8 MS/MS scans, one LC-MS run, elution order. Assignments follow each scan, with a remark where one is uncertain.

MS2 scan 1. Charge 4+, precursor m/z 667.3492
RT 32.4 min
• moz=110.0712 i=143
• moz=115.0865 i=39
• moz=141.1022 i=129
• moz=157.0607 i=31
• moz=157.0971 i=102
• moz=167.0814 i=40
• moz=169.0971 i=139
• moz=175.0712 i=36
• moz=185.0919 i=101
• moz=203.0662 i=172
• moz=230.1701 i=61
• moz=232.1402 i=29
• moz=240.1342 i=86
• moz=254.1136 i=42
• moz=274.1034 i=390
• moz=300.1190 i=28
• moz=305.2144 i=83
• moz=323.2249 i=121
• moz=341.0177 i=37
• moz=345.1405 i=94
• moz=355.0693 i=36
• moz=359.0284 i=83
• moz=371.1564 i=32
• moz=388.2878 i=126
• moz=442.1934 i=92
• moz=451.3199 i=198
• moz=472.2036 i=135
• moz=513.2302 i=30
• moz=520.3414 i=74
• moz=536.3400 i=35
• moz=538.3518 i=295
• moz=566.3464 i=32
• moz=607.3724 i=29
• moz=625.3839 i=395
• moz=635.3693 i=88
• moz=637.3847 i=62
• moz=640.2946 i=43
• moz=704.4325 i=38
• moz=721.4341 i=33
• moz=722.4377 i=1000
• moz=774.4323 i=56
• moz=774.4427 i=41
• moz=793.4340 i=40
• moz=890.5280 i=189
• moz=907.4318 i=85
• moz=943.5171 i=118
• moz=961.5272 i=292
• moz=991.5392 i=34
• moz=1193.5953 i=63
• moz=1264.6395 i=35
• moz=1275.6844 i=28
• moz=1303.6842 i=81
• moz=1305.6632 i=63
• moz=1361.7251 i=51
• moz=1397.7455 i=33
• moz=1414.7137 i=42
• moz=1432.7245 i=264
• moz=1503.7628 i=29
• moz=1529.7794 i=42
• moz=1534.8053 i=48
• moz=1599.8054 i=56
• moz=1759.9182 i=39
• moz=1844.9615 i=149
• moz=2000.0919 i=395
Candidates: no confident match

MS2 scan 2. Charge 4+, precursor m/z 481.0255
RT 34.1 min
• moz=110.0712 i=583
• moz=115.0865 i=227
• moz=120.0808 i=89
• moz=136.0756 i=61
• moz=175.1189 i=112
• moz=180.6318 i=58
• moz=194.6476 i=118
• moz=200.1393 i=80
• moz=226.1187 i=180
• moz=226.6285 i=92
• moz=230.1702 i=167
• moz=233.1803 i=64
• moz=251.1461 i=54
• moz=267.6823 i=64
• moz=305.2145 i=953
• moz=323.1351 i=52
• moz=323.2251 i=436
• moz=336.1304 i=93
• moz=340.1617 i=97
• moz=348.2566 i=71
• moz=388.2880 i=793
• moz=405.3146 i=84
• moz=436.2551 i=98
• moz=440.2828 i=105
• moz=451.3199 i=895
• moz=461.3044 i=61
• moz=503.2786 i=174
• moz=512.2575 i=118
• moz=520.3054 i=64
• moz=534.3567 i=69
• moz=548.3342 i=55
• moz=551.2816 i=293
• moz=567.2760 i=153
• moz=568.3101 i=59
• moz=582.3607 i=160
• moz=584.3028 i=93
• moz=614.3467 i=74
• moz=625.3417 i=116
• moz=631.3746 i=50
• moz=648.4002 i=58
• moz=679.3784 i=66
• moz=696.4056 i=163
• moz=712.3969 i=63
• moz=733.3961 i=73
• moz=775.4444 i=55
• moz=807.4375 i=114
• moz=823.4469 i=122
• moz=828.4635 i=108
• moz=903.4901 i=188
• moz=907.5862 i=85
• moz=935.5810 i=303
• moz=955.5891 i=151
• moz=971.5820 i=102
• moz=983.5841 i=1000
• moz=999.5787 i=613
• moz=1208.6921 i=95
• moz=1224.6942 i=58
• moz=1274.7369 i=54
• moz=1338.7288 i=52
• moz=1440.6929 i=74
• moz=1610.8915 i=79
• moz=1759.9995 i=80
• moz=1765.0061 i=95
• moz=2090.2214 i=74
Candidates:
1. [TMTpro]-MDK[TMTpro]P[Oxidation]QNMK[TMTpro] with an M+1 precursor, 0.60
2. [TMTpro]-M[Oxidation]DK[TMTpro]PQNMK[TMTpro] with an M+1 precursor, 0.35
Marked peaks, assuming the first: {"983.5841": "b_3", "305.2145": "whole tag", "451.3199": "y_1", "551.2816": "b_2", "696.4056": "y_3", "582.3607": "y_2", "955.5891": "a_3", "807.4375": "y_4-NH3", "436.2551": "b_1", "679.3784": "y_3-NH3", "1224.6942": "b_5", "1338.7288": "b_6"}

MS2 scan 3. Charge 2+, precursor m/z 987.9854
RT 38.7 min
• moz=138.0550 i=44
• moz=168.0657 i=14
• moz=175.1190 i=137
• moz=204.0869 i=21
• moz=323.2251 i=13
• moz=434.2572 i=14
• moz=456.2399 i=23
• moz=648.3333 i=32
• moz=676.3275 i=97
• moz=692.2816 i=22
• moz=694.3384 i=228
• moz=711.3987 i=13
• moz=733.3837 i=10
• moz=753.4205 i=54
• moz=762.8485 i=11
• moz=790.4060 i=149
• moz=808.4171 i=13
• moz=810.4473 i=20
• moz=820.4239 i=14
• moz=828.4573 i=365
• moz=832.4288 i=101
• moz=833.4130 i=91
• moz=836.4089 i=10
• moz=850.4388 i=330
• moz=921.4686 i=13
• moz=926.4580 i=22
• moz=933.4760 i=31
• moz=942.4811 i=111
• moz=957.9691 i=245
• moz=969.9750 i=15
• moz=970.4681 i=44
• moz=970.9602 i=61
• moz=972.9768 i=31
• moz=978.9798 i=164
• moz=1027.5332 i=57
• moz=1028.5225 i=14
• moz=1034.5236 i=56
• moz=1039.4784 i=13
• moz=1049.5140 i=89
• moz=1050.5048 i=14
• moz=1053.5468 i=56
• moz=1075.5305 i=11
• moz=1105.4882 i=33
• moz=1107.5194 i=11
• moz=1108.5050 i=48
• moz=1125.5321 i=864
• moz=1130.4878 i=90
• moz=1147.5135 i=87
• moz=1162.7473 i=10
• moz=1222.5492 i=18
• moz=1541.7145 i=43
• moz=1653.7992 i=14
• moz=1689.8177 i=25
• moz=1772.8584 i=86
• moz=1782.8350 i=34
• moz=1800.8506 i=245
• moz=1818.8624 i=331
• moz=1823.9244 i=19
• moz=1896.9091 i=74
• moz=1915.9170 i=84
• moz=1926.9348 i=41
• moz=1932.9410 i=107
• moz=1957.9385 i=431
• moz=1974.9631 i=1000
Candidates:
1. [TMTpro]-EYRPC[Carbamidomethyl]DPQLVSER + a sodium ion in place of a proton (+21.982 Da) (site open), 0.40
Marked peaks: {"1974.9631": "p", "828.4573": "y_7", "1800.8506": "b_12", "978.9798": "p-H2O^2+", "175.1190": "y_1", "1130.4878": "b_6-NH3", "1147.5135": "b_6", "1772.8584": "a_12", "753.4205": "b_3", "1541.7145": "y_12", "1782.8350": "b_12-H2O", "810.4473": "y_7-H2O", "1222.5492": "y_10", "1653.7992": "b_11-H2O", "434.2572": "b_1", "762.8485": "y_12-NH3^2+", "836.4089": "b_11^2+"}

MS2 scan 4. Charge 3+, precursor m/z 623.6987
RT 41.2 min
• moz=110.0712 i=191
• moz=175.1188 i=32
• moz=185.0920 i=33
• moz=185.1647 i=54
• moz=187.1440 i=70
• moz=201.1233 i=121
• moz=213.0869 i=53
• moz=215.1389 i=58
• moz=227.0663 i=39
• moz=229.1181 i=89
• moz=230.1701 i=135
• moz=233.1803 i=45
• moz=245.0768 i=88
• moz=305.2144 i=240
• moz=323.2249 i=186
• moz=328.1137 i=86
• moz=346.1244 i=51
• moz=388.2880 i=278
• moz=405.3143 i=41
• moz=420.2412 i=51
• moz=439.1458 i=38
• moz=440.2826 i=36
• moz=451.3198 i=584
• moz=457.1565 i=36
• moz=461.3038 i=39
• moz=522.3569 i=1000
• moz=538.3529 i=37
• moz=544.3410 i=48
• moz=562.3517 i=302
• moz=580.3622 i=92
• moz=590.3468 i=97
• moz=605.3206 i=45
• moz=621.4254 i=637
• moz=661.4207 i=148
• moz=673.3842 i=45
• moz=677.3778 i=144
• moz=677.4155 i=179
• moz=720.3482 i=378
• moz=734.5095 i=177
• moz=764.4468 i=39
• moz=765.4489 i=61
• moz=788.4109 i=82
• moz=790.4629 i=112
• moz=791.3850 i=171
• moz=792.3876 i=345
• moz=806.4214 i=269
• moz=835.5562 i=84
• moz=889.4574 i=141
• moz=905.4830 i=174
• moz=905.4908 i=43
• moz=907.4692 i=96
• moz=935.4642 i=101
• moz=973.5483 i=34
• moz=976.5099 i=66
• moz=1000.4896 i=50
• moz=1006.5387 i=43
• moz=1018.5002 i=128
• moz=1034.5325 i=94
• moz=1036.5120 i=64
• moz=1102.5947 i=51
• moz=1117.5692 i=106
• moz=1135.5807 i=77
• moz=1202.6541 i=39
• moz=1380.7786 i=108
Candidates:
1. VEK[TMTpro]EDETLVAK[TMTpro], 0.99
Mods: a TMTpro tag on K3 and a TMTpro tag on K11; Chemical formula: C70[13C]14H143N15[15N]4O27
Marked peaks: {"522.3569": "y_2", "621.4254": "y_3", "451.3198": "y_1", "806.4214": "internal-EK[TMTpro]ED", "305.2144": "whole tag", "734.5095": "y_4", "661.4207": "b_3", "677.3778": "internal-K[TMTpro]ED", "201.1233": "a_2", "790.4629": "b_4", "1117.5692": "b_7-H2O", "1034.5325": "b_6", "229.1181": "b_2", "328.1137": "internal-DET-H2O", "835.5562": "y_5", "1135.5807": "b_7", "346.1244": "internal-DET", "1006.5387": "a_6", "905.4908": "b_5"}

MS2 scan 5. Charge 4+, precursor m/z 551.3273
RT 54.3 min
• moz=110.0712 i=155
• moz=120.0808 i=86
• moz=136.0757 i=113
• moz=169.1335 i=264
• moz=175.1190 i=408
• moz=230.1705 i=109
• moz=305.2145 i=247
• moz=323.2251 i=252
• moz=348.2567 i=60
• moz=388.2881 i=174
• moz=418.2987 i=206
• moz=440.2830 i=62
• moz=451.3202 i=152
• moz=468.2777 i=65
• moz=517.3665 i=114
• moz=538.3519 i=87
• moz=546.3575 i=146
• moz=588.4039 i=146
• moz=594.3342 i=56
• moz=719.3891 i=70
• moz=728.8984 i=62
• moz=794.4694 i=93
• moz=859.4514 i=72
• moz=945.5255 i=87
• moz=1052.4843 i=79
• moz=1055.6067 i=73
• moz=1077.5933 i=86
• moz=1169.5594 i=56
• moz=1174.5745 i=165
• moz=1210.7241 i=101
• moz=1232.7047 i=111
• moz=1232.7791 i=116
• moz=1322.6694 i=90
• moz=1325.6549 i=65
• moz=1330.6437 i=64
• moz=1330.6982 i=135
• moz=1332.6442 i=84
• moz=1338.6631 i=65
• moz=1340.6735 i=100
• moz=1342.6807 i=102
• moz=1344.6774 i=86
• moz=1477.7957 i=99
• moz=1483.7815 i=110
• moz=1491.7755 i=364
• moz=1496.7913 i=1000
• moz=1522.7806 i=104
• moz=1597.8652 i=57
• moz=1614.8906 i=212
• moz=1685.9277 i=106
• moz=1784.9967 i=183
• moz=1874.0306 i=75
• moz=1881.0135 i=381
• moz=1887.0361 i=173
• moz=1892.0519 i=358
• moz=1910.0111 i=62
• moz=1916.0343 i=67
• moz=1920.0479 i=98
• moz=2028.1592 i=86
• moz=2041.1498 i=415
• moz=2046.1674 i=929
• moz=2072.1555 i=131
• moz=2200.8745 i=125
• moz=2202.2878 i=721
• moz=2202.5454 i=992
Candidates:
1. [TMTpro]-IVAPIGDSPK[TMTpro]PPPQR and a sodium ion in place of a proton (+21.982 Da), position not fixed by the fragments, 0.40
Marked peaks: {"2202.2878": "p", "175.1190": "y_1", "305.2145": "whole tag", "1614.8906": "y_12", "418.2987": "b_1", "1784.9967": "y_14", "588.4039": "b_3", "1330.6982": "y_9-NH3", "517.3665": "b_2", "1685.9277": "y_13", "1210.7241": "y_8", "2028.1592": "b_14", "1597.8652": "y_12-NH3", "594.3342": "y_5"}

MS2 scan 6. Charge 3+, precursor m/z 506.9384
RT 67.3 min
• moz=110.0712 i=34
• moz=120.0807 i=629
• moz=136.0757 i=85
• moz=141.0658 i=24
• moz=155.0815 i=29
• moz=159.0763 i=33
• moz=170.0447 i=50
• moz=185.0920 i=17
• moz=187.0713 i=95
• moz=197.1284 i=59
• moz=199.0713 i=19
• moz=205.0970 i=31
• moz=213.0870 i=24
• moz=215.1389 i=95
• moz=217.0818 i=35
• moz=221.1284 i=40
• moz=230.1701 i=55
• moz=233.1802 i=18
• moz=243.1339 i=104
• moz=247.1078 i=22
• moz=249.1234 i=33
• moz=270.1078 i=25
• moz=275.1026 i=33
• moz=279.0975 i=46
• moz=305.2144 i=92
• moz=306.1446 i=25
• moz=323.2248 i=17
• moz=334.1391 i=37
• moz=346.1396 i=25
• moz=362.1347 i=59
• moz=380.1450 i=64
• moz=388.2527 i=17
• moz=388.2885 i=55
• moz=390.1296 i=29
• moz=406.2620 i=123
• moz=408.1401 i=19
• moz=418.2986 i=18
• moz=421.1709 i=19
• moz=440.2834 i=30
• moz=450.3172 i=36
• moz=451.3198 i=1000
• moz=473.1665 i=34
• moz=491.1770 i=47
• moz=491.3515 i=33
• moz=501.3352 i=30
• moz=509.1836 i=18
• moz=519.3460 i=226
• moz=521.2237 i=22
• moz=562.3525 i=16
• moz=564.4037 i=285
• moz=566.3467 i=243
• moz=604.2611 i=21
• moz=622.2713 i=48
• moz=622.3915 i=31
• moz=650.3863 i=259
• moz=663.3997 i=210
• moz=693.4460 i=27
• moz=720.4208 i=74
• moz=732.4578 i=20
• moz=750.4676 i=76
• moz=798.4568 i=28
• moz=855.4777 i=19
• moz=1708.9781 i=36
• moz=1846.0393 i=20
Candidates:
1. IEYDTFGELK[TMTpro], 0.99
Mods: a TMTpro tag on K10; Chemical formula: C64[13C]7H108N12[15N]2O22
Marked peaks: {"451.3198": "y_1", "120.0807": "imm(F)", "564.4037": "y_2", "243.1339": "b_2", "187.0713": "internal-GE", "215.1389": "a_2", "305.2144": "whole tag", "136.0757": "imm(Y)", "750.4676": "y_4", "380.1450": "internal-YDT", "362.1347": "internal-YDT-H2O", "622.2713": "b_5", "279.0975": "internal-YD", "221.1284": "internal-TF-CO", "334.1391": "internal-FGE", "217.0818": "internal-DT", "159.0763": "internal-GE-CO", "249.1234": "internal-TF", "205.0970": "internal-FG", "390.1296": "internal-EYD-H2O", "693.4460": "y_3", "306.1446": "internal-TFG", "521.2237": "b_4", "604.2611": "b_5-H2O", "732.4578": "y_4-H2O", "199.0713": "internal-DT-H2O", "421.1709": "internal-DTFG", "408.1401": "internal-EYD", "509.1836": "internal-EYDT"}

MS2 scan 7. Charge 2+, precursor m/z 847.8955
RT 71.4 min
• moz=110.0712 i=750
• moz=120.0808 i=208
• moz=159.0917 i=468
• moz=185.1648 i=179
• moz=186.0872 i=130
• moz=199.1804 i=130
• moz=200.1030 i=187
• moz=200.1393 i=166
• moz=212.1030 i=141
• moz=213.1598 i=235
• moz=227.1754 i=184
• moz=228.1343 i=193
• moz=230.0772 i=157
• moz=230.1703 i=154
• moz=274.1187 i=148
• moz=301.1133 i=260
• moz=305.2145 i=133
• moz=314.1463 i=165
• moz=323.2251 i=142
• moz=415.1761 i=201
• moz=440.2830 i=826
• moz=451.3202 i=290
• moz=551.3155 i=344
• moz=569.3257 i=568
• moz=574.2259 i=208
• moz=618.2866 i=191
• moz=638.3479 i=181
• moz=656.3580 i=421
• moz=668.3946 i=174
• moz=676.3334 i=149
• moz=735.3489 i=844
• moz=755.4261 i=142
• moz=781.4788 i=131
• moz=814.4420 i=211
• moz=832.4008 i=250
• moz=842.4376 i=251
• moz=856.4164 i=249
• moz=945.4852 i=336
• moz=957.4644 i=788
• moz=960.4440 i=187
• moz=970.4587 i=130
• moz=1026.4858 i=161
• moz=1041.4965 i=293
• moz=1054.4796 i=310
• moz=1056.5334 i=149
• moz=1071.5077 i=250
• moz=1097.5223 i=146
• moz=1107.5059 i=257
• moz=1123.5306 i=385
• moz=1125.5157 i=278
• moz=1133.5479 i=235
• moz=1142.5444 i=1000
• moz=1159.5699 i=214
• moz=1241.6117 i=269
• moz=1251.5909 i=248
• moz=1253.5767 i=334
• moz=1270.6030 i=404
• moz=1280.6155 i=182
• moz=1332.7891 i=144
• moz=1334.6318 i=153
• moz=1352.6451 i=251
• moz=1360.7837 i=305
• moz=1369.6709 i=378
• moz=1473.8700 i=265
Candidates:
1. [TMTpro]-ADEDPIMGFHQM, 0.50
Marked peaks: {"735.3489": "b_4", "110.0712": "imm(H)", "945.4852": "b_6", "832.4008": "b_5", "1133.5479": "b_8", "120.0808": "imm(F)", "415.1761": "y_3", "960.4440": "y_8", "1280.6155": "b_9", "305.2145": "whole tag"}

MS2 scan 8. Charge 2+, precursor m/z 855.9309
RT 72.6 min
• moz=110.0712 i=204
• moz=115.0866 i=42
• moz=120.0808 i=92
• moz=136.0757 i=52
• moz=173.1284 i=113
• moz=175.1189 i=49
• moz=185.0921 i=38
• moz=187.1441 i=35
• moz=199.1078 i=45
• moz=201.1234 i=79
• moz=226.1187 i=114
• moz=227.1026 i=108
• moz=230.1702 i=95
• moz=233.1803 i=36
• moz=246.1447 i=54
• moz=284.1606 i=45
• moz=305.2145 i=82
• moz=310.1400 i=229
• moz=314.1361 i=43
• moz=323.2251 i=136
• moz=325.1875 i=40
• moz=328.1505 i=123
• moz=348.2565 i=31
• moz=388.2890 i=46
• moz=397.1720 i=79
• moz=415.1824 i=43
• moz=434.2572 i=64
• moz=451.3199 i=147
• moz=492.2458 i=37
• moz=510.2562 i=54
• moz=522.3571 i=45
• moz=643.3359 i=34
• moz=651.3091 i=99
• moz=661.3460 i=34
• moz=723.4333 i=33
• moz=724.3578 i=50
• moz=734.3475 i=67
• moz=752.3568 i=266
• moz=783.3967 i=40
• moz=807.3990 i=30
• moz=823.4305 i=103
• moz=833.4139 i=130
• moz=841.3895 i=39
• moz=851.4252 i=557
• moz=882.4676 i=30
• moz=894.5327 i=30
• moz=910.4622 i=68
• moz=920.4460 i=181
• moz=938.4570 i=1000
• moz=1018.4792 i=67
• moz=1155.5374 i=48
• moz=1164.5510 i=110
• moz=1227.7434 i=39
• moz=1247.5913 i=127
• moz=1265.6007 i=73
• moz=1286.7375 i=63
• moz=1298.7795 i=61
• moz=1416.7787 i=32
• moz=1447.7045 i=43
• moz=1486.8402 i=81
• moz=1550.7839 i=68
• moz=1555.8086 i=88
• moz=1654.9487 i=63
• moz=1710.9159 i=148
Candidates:
1. [TMTpro]-EGC[Carbamidomethyl]TVSPETISLN, 0.99
Mods: a TMTpro tag on the N-terminus and carbamidomethylation on C3; Chemical formula: C65[13C]7H120N16[15N]2O27S
Marked peaks: {"938.4570": "b_6", "851.4252": "b_5", "752.3568": "b_4", "310.1400": "internal-PET-H2O", "920.4460": "b_6-H2O", "833.4139": "b_5-H2O", "1247.5913": "b_9-H2O", "328.1505": "internal-PET", "173.1284": "internal-TV-CO", "1164.5510": "b_8", "227.1026": "internal-PE", "823.4305": "a_5", "651.3091": "b_3", "305.2145": "whole tag", "201.1234": "internal-TV", "1265.6007": "b_9", "910.4622": "a_6", "734.3475": "b_4-H2O", "434.2572": "b_1", "246.1447": "y_2", "724.3578": "a_4", "284.1606": "internal-VSP", "199.1078": "internal-PE-CO", "314.1361": "internal-SPE", "415.1824": "internal-SPET", "1447.7045": "b_11-H2O", "185.0921": "internal-SP"}

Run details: Sample origin: Rattus norvegicus. Experimental condition: material: hippocampus; time: young adult (8 weeks old at start); tmt mix: ethanol gavage and water gavage rats; fraction: 13. Enzyme: trypsin. Instrument of acquisition: Q Exactive HF.